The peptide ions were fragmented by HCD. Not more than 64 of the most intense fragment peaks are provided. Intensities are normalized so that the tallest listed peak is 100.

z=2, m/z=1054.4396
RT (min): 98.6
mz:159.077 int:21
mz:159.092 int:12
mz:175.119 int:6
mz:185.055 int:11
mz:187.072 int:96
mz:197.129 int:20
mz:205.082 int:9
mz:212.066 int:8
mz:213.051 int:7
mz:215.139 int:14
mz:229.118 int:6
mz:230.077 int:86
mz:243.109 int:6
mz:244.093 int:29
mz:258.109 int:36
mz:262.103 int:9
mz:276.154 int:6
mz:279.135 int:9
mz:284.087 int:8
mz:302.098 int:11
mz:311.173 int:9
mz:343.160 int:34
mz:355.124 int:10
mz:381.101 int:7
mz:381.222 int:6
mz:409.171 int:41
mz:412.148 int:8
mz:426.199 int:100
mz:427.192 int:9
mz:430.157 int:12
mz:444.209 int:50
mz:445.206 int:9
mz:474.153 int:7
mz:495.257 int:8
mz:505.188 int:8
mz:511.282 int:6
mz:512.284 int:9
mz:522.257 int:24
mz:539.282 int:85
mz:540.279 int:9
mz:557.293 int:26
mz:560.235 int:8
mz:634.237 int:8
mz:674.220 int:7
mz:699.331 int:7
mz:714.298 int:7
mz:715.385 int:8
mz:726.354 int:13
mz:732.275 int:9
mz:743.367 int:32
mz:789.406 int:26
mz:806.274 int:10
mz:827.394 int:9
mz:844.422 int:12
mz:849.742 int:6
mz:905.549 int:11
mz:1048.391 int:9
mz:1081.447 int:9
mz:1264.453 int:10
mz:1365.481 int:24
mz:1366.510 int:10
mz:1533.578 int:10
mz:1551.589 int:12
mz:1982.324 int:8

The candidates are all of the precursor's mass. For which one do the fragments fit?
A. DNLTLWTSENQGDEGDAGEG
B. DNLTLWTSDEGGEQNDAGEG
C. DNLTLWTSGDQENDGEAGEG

Best fit: A
The b and y ion matches total 15 for A, 11 for B and 12 for C.

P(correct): 99%
Fragment matches: immonium W = 159.092, y2-H2O = 187.072, LT-H2O internal = 197.129, y2 = 205.082, b2-H2O = 212.066, b2-NH3 = 213.051, LT internal = 215.139, b2 = 230.077, NQ internal = 243.109, y3-H2O = 244.093, AGE internal = 258.109, y3 = 262.103, GDE-H2O internal = 284.087, GDE internal = 302.098, b3 = 343.160, b4-H2O = 426.199, y5-H2O = 430.157, b4 = 444.209, y6 = 505.188, b5-H2O = 539.282, b5 = 557.293, y7 = 634.237, b6-NH3 = 726.354, b6 = 743.367, y9 = 806.274, b7-NH3 = 827.394, b7 = 844.422, y11 = 1048.391, y13 = 1264.453, y14 = 1365.481, y15-H2O = 1533.578, y15 = 1551.589